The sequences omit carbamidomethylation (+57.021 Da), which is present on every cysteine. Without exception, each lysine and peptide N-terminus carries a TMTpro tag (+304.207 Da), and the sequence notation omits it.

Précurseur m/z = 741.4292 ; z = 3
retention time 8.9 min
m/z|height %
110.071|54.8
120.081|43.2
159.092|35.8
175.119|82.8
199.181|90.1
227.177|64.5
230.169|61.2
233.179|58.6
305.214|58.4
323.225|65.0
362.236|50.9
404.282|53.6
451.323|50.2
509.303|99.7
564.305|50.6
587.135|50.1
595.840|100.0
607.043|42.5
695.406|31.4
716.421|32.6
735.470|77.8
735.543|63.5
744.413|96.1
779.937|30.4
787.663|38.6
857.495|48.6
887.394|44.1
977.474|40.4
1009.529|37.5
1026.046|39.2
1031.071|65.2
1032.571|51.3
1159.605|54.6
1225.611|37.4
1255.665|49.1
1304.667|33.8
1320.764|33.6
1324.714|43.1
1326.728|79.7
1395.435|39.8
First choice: GFPVVLDSPRDGNLK, probability 0.90
PTMs: only the fixed ones | Precursor mass error: -2.6 ppm | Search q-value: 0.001 | From protein: Protein-arginine deiminase type-2 (PADI2, Q9Y2J8) | Residues: 364-378 | Precursor neutral mass: 2221.266 Da | Order taken from the database: P3-D7, S8-D11, G12-L14
Ions assigned: Imm-F 120.081; intact tag 305.214; b1 362.236; y1 451.323; b2 509.303; y8++ 595.840; y4 735.470; b11++ 744.413; y13++ 857.495

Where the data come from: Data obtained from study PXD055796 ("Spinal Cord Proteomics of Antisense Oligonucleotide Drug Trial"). The sample under study is from Homo sapiens. Experimental condition: run type: fraction series; material: spinal cord tissue; extract: high-pH reversed-phase peptide fraction; fraction: 23. Peptides were produced with trypsin as the protease. The spectra come from Orbitrap Astral, and fragmentation was by HCD.